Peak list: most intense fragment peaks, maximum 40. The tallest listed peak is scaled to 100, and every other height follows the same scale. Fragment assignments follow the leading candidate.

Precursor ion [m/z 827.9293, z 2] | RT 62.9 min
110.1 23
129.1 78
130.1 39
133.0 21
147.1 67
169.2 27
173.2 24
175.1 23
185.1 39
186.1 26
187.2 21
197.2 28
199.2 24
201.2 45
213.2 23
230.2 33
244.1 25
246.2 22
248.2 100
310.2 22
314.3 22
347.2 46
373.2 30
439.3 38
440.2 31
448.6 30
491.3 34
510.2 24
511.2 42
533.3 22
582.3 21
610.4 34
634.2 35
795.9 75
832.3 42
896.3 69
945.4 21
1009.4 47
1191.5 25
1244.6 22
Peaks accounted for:
- y2, 248.2
- a1, 129.1
- b7, 896.3
- y1, 147.1
- b8, 1009.4
- y3, 347.2
- y9(2+), 511.2
- b5, 634.2
- y2-18, 230.2
- b7(2+), 448.6
- b3-18, 373.2
- b2, 244.1
- b10-18, 1191.5
- y5, 533.3
Interpretation: RSFQDM(ox)DLISVVTK (confident)
Monoisotopic mass: 1653.8396 Da
Precursor error: +2.7 ppm
Matched intensity: 46%
Cleavages seen: 8 of 13
Taxon: Salmonella phage

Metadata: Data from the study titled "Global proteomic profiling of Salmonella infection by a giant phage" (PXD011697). This one is from Salmonella phage SPN3US. Experimental condition: material: cells; medium: M9CA medium with glucose. The protease here was trypsin. The data come from Orbitrap Fusion Lumos. Expect fragment mass errors of up to 0.5 m/z.